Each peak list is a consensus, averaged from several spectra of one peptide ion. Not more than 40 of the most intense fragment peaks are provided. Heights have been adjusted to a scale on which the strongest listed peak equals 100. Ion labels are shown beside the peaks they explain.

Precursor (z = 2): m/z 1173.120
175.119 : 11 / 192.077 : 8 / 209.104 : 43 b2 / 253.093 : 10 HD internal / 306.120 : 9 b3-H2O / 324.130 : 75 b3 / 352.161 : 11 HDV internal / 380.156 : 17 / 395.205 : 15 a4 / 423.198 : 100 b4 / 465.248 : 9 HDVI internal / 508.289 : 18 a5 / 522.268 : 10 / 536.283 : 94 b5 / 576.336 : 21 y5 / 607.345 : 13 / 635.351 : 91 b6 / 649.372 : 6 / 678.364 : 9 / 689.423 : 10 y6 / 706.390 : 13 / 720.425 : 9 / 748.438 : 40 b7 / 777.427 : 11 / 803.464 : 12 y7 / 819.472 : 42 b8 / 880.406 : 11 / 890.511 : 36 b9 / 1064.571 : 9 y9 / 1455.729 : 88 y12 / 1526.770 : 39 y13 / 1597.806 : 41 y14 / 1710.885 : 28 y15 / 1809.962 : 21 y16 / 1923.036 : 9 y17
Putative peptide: AHDVIVIAAPMYNFNISTQLK
Estimated probability: 0.99
Competing matches: nothing close
Cleavages seen: 12 of 20 | Taxon: Escherichia coli

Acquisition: Species of origin: Escherichia coli. The fragmentation method was HCD.